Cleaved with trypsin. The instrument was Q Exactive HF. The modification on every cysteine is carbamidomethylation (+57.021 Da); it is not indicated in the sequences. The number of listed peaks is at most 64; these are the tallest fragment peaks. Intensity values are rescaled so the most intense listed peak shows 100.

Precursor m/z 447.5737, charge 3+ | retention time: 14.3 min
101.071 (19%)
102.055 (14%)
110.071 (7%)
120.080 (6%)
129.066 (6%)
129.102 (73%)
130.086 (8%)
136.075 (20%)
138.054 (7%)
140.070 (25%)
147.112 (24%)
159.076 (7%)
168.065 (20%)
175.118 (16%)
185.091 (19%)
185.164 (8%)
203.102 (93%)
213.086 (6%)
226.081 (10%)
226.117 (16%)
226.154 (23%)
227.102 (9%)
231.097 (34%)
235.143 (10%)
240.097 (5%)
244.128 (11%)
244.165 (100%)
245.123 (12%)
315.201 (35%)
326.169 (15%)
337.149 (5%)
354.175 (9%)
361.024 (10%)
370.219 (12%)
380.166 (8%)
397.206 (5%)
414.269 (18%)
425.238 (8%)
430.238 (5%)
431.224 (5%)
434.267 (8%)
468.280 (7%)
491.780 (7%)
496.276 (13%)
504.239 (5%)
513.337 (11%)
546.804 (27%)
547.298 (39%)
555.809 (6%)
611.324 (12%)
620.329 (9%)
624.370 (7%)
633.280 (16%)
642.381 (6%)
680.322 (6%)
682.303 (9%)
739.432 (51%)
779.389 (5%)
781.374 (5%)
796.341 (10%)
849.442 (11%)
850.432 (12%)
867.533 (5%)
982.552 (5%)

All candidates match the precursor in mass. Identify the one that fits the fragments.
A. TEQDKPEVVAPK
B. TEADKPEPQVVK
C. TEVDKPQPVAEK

TEQDKPEVVAPK (A).

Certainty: 0.99
Assigned peaks: 101.071 is Q immonium, 102.055 is E immonium, 129.102 is y1-H2O+, 130.086 is y1-NH3+, 147.112 is y1+, 203.102 is a2+, 213.086 is b2-H2O+, 226.154 is y2-H2O+, 227.102 is int(PE), 231.097 is b2+, 244.128 is int(DK), 244.165 is y2+, 315.201 is y3+, 326.169 is int(PEV), 370.219 is y7++, 414.269 is y4+, 425.238 is int(PEVV), 434.267 is y8++, 491.780 is y9++, 496.276 is int(PEVVA), 513.337 is y5+, 546.804 is y10-H2O++, 547.298 is y10-NH3++, 555.809 is y10++, 611.324 is y11-H2O++, 620.329 is y11++, 624.370 is y6-H2O+, 642.381 is y6+, 682.303 is b6-NH3+, 739.432 is y7+, 867.533 is y8+, 982.552 is y9+